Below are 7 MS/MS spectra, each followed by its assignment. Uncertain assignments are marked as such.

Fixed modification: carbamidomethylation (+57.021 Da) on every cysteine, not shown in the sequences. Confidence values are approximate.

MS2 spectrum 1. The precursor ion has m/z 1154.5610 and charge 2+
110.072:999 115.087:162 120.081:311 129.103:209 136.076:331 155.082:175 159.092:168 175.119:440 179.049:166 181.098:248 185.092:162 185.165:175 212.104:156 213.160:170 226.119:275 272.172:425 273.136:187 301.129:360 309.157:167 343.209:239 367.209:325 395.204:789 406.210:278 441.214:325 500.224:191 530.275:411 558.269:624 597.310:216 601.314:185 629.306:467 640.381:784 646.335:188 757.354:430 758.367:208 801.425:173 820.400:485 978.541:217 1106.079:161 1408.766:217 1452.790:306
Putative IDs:
1) TGVHYAQPYLTPATS[Phospho]PLSAPR at M+1: 0.60
2) TGVHYAQPYLT[Phospho]PATSPLSAPR at M+1: 0.20
3) TGVHYAQPYLTPAT[Phospho]SPLSAPR at M+1: 0.05
Localization is not certain.
Annotation (first sequence):
Imm-H: 110.072
b4: 395.204
y6: 640.381
b5: 558.269
b6: 629.306
y1: 175.119
y2: 272.172
a5: 530.275
int. HY: 301.129
Imm-Y: 136.076
a4: 367.209
y14-H3PO4: 1452.790
int. QP: 226.119
y3: 343.209
y10-H3PO4: 978.541
int. HYAQ: 500.224
int. HY-CO: 273.136
a6: 601.314

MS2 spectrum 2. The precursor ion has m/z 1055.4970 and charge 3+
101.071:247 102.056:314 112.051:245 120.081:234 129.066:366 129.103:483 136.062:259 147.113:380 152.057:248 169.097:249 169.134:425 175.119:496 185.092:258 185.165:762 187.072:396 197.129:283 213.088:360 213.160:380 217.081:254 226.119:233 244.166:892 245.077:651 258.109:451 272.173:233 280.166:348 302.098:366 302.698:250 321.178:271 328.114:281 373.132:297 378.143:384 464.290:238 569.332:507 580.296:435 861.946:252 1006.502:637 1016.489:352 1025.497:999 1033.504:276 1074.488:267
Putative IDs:
1) S[Phospho]PLIASTPSNETDQPVASSVTENSTPDLPK at M+2: 0.35
2) SPLIASTPSNETDQPVASSVTENST[Phospho]PDLPK at M+2: 0.05
Localization is not certain.
Annotation (first sequence):
y2: 244.166
y5: 569.332
y1-H2O: 129.103
b3: 378.143
y1: 147.113
b3-H3PO4: 280.166
Imm-E: 102.056
Imm-Q: 101.071
b5-H3PO4: 464.290

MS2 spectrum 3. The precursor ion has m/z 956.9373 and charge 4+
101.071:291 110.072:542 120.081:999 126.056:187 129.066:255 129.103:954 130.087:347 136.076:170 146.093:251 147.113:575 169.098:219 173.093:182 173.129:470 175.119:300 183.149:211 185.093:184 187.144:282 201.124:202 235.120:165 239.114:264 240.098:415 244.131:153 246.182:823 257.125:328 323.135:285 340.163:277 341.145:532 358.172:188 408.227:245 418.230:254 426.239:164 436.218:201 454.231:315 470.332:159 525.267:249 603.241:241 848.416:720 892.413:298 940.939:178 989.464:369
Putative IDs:
1) QQTIAAAEYQRPHS[Phospho]PSPPPPDTETTGHPAFDGDVK at M+2: 0.40
2) QQTIAAAEYQRPHSPS[Phospho]PPPPDTETTGHPAFDGDVK at M+2: 0.30
3) QQTIAAAEYQ[Deamidated]RPHSPS[Phospho]PPPPDTETTGHPAFDGDVK at M+1: 0.15
Annotation (first sequence):
Imm-F: 120.081
y1-H2O: 129.103
y2: 246.182
y8: 848.416
y1: 147.113
Imm-H: 110.072
b3-NH3: 341.145
b2-NH3: 240.098
y19^2: 989.464
y1-NH3: 130.087
b2: 257.125
b4-NH3: 454.231
y17^2: 892.413
a1: 101.071
b3-H2O: 340.163
b2-H2O: 239.114
y4: 418.230
b5-NH3: 525.267
int. PAFDGD: 603.241
int. PA: 169.098
b3: 358.172
int. PS: 185.093
y18^2: 940.939
Imm-Y: 136.076
int. PH: 235.120

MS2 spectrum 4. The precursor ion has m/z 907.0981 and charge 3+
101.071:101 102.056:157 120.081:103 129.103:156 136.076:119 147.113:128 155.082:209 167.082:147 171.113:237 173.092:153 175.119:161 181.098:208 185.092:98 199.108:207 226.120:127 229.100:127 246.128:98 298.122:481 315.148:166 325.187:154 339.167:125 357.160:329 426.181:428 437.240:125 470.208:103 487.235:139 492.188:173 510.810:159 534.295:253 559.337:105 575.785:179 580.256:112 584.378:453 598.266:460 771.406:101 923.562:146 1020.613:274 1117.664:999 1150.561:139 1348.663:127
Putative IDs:
1) FTAS[Phospho]PTALTEASLPTPSSSDATASVTK at M+1: 0.45
2) FT[Phospho]ASPTALTEASLPTPSSSDATASVTK at M+1: 0.05
Localization is not certain.
Annotation (first sequence):
y12^2: 575.785
Imm-E: 102.056
y1-H2O: 129.103
y12: 1150.561
y1: 147.113
y14: 1348.663
Imm-F: 120.081
b8-H3PO4: 771.406

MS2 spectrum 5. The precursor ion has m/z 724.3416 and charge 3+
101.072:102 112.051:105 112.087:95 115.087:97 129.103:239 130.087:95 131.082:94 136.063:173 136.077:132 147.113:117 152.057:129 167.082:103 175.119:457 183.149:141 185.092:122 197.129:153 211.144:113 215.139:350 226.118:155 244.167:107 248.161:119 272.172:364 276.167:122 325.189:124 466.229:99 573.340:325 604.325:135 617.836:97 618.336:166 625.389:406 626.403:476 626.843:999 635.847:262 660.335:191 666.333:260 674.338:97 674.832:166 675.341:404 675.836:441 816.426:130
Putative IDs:
1) EIGTTSSPLNQQSSS[Phospho]PSLTR at M+1: 0.25
2) EIGTTSSPLNQQS[Phospho]SSPSLTR at M+1: 0.15
3) EIGTTSSPLNQQSS[Phospho]SPSLTR at M+1: 0.15
Localization is not certain.
Annotation (first sequence):
y1: 175.119
a2: 215.139
y5: 573.340
y8-H3PO4: 816.426
y2: 276.167
Imm-Q: 101.072
Imm-R-NH3: 112.087

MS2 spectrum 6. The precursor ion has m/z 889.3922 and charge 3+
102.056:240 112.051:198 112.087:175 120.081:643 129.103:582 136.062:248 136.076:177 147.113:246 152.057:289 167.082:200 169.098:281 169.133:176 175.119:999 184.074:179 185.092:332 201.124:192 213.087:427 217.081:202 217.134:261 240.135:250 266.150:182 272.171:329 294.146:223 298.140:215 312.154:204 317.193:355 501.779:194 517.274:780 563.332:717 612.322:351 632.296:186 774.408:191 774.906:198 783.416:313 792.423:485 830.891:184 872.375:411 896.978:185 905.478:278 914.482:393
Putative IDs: unassigned

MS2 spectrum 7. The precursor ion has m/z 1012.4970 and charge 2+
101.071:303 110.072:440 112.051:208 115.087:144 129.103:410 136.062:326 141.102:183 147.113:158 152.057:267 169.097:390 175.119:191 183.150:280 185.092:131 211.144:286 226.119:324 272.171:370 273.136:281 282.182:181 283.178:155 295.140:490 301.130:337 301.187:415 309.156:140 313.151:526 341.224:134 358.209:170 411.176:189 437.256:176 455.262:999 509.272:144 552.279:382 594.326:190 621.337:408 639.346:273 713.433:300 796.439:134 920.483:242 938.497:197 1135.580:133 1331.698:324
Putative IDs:
1) LPAPSQPVS[Phospho]QPTTPSPGPGK at M+1: 0.80
2) LPAPSQPVSQPTTPS[Phospho]PGPGK at M+1: 0.10
Localization is not certain.
Annotation (first sequence):
y5: 455.262
int. PSQ: 313.151
int. PSQ-H2O: 295.140
y3: 301.187
y1-H2O: 129.103
y7-H2O: 621.337
y14-H3PO4: 1331.698
Imm-Q: 101.071
b2: 211.144
a2: 183.150
y7: 639.346
y10-H2O: 920.483
y10: 938.497
b6: 594.326
b3: 282.182
y4: 358.209
y1: 147.113
y3-H2O: 283.178
int. PSQPV: 509.272
int. PGPG: 309.156
y12-H3PO4: 1135.580

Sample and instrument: Derived from Neurospora crassa. Digested with trypsin. Mass spectrometer used: Q Exactive.